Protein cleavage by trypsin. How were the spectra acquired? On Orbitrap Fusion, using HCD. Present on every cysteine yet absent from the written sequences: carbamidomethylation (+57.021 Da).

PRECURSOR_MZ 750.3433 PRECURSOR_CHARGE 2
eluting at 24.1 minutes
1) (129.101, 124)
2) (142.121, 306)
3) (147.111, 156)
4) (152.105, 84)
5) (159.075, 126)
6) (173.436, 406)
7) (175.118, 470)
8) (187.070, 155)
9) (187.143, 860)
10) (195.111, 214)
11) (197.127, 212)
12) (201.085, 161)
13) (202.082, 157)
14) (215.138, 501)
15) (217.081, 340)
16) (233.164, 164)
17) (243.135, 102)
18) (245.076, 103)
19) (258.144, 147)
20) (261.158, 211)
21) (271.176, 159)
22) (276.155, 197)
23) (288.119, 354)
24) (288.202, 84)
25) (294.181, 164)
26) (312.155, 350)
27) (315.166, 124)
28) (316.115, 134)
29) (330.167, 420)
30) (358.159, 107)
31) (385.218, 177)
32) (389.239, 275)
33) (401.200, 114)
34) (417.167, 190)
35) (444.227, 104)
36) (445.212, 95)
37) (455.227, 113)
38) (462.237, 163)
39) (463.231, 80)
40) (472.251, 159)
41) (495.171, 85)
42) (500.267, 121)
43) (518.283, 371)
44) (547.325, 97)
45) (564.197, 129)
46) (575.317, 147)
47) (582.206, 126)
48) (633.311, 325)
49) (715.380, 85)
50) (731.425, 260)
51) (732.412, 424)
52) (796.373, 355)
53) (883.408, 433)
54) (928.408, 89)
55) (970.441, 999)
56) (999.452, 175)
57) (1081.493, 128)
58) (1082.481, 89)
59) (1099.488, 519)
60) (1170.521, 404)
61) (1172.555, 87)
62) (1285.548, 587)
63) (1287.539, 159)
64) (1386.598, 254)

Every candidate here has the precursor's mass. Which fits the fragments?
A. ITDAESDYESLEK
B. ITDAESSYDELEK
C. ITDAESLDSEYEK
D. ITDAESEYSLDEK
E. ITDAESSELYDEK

Candidate B, ITDAESSYDELEK. Matched b and y ions per candidate: 12 for A, 15 for B, 11 for C, 11 for D and 12 for E.

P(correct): 0.99
Peak labels: y1 at 147.111, y2 at 276.155, y3 at 389.239, y4 at 518.283, y5 at 633.311, y6 at 796.373, y7 at 883.408, y8 at 970.441, y9 at 1099.488, y10 at 1170.521, y11 at 1285.548, y12 at 1386.598, b2 at 215.138, b3 at 330.167, b4 at 401.200, y1-18 at 129.101, y2-18 at 258.144, y4-18 at 500.267, b2-18 at 197.127, b3-18 at 312.155, a2 at 187.143, int. DA at 187.070, int. AE at 201.085, int. TD at 217.081, int. EL at 243.135, int. DE at 245.076, int. TDA at 288.119, int. DAE at 316.115, int. DEL at 358.159, int. SYDE at 495.171